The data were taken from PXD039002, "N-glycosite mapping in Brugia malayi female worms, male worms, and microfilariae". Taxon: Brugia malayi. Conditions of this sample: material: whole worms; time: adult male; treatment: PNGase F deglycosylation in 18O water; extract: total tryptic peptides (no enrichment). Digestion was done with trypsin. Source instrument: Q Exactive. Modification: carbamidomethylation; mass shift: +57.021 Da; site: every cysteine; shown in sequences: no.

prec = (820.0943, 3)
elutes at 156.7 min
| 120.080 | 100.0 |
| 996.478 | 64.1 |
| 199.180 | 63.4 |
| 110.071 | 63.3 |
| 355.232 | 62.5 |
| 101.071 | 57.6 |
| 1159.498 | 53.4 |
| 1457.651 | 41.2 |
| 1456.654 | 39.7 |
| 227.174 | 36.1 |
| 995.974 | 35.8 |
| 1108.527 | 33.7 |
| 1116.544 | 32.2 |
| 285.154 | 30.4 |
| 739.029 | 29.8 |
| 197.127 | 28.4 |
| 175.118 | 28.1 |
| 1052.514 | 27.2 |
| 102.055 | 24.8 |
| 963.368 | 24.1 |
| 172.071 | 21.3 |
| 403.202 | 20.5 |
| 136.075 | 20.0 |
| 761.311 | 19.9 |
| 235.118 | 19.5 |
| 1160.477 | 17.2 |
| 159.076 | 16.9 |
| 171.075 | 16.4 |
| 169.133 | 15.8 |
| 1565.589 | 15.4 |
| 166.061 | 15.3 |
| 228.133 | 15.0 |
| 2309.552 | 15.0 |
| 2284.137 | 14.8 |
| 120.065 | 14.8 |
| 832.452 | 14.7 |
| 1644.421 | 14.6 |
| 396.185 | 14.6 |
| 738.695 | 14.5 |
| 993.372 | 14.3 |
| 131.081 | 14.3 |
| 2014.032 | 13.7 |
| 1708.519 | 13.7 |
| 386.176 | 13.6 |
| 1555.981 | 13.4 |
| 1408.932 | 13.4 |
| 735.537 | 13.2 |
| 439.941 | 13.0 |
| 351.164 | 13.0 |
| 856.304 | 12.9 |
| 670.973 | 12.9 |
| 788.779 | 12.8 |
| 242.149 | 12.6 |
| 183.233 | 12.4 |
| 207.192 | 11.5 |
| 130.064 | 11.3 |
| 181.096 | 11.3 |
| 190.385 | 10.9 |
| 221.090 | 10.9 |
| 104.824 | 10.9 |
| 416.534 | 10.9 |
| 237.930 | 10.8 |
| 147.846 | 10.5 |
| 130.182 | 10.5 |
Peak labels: y18^2+i 996.478; a2 199.180; Imm-H 110.071; b3 355.232; Imm-Q 101.071; y10 1159.498; y13+i 1457.651; y13 1456.654; b2 227.174; y18^2 995.974; y20^2 1116.544; int(IGN) 285.154; y1 175.118; y19^2 1052.514; Imm-E 102.055; y8 963.368; y3 403.202; y6 761.311; b21 2284.137; y3-NH3 386.176
Top hit: LIQIGNIIHPTVPVSDNEDNNR (confidence 0.90)
PTMs: none | Molecular formula: C105H172N32O36 | Calculated monoisotopic mass: 2457.2612 Da | Precursor mass error: -0.1 ppm | Intensity explained: 50% | Backbone bonds with an ion: 9 of 21 | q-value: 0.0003 | Protein: serine--tRNA ligase (bma-sars-1, A0A0K0J7L3) | Location: 133-154 | Neutral mass: 2457.261 Da | Stretches of unproven order: G5-H9, P10-V12, P13-V14, S15-D16, N17-D19